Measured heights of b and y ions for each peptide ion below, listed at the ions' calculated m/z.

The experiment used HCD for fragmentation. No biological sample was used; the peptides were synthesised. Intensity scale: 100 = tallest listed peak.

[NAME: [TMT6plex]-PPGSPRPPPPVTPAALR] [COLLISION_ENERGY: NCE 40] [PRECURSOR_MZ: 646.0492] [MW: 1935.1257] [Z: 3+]
175.119  100 [y1]
288.203  15 [y2]
411.245  38 [b6^2+]
412.753  5 [y8^2+]
459.772  7 [b7^2+]
461.279  24 [y9^2+]
481.297  11 [b3]
509.806  15 [y10^2+]
527.330  13 [y5]
556.824  5 [b9^2+]
558.332  17 [y11^2+]
568.329  43 [b4]
605.351  7 [b10^2+]
628.378  13 [y6]
636.383  9 [y12^2+]
654.885  22 [b11^2+]
684.909  8 [y13^2+]
705.409  36 [b12^2+]
727.446  5 [y7]
728.425  5 [y14^2+]
753.935  4 [b13^2+]
789.454  24 [b14^2+]
805.462  34 [y16^2+]
821.483  7 [b6]
824.499  29 [y8]
824.972  17 [b15^2+]
881.514  25 [b16^2+]
921.552  47 [y9]
1018.604  24 [y10]
1115.657  78 [y11]
$$$$

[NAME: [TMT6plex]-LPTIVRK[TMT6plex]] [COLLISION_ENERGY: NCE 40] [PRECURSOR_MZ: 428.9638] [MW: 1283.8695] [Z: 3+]
266.692  2 [y2^2+]
316.226  3 [y3^2+]
343.254  100 [b1]
372.768  3 [y4^2+]
376.276  53 [y1]
440.307  6 [b2]
455.308  5 [b6^2+]
471.819  60 [y6^2+]
541.355  61 [b3]
631.445  2 [y3]
654.439  21 [b4]
744.529  2 [y4]
753.507  7 [b5]
845.577  2 [y5]
942.630  13 [y6]
$$$$

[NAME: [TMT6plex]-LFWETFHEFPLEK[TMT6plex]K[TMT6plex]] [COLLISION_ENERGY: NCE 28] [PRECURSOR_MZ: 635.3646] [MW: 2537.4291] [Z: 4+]
343.254  2 [b1]
358.243  1 [y5^3+]
367.270  6 [y2^2+]
376.276  2 [y1]
431.792  2 [y3^2+]
488.334  3 [y4^2+]
490.323  2 [b2]
495.966  50 [y8^3+]
536.860  100 [y5^2+]
544.989  9 [y9^3+]
578.671  23 [y10^3+]
595.813  33 [b7^2+]
610.394  79 [y6^2+]
660.335  62 [b8^2+]
674.916  60 [y7^2+]
676.402  4 [b3]
721.727  1 [b13^3+]
732.735  2 [y13^3+]
733.869  22 [b9^2+]
743.445  17 [y8^2+]
805.445  8 [b4]
816.979  3 [y9^2+]
867.503  1 [y10^2+]
906.492  5 [b5]
1053.561  10 [b6]
$$$$

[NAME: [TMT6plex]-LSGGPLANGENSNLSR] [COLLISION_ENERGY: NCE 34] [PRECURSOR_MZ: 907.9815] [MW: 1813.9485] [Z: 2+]
175.119  43 [y1]
343.254  100 [b1]
430.286  57 [b2]
487.308  29 [b3]
544.329  57 [b4]
690.353  43 [y6]
754.466  43 [b6]
825.503  43 [b7]
876.417  29 [y8]
939.546  29 [b8]
990.460  29 [y9]
1061.497  29 [y10]
1125.610  14 [b10]
1271.634  14 [y12]
1385.677  14 [y14]
1472.709  43 [y15]
$$$$

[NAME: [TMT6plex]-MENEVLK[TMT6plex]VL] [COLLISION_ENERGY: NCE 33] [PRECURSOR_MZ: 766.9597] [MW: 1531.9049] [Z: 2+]
231.170  2 [y2]
361.211  14 [b1]
490.253  16 [b2]
588.428  8 [y3]
604.296  5 [b3]
651.878  69 [b7^2+]
701.412  100 [b8^2+]
733.339  16 [b4]
800.581  10 [y5]
832.407  13 [b5]
929.623  4 [y6]
945.491  10 [b6]
1043.666  8 [y7]
1172.709  9 [y8]
$$$$